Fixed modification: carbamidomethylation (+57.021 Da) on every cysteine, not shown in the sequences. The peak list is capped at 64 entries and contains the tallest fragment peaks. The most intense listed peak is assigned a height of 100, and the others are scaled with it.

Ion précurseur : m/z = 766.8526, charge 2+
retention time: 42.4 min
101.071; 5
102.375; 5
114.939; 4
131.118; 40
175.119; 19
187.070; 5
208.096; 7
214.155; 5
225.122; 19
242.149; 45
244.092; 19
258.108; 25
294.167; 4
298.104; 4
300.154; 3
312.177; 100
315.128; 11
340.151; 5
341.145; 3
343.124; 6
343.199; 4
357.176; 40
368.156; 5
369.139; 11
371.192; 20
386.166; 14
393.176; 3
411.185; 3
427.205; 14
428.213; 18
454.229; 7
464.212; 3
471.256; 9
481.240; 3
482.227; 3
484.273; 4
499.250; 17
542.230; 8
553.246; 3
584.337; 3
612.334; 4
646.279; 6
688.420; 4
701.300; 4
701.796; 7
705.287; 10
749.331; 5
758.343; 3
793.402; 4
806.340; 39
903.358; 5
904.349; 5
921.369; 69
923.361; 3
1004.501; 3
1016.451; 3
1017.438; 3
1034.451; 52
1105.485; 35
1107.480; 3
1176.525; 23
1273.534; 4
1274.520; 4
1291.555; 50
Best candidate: LQDAAIDTYDDHR - 99%
Modifications: none; Mass error: +0.2 ppm; Share of listed intensity explained: 85%; Cleavages seen: 11 of 12; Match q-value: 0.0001; Taxon: Marchantia polymorpha; Precursor neutral mass: 1531.691 Da; Stretches of unproven order: L1-Q2
Identified fragments: [(175.119, "y1"), (312.177, "y2"), (427.205, "y3"), (542.230, "y4"), (705.287, "y5"), (806.340, "y6"), (921.369, "y7"), (1034.451, "y8"), (1105.485, "y9"), (553.246, "y9^2"), (1176.525, "y10"), (1291.555, "y11"), (646.279, "y11^2"), (242.149, "b2"), (357.176, "b3"), (428.213, "b4"), (499.250, "b5"), (612.334, "b6"), (294.167, "y2-18"), (903.358, "y7-18"), (904.349, "y7-17"), (1273.534, "y11-18"), (1274.520, "y11-17"), (701.300, "y12-18^2"), (701.796, "y12-17^2"), (225.122, "b2-17"), (340.151, "b3-17"), (411.185, "b4-17"), (481.240, "b5-18"), (482.227, "b5-17"), (214.155, "a2"), (471.256, "a5"), (584.337, "a6"), (758.343, "precursor-17^2"), (187.070, "DA internal"), (244.092, "QD internal"), (258.108, "DAA internal"), (300.154, "AID internal"), (315.128, "QDA internal"), (371.192, "DAAI internal"), (386.166, "QDAA internal"), (101.071, "immonium Q")]

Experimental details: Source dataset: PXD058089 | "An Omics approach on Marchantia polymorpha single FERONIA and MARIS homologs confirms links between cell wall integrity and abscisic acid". This sample is of Marchantia polymorpha origin. Sample details: run type: fraction series; material: thallus with rhizoids; pooled conditions: Tak-1, Tak-2, Mpfer-1, Mpmri-1; extract: strong cation exchange fractionation; fraction: SCX fraction 5. Cleaved with trypsin. Peptides were fragmented with HCD and the spectra were recorded on Q Exactive Plus.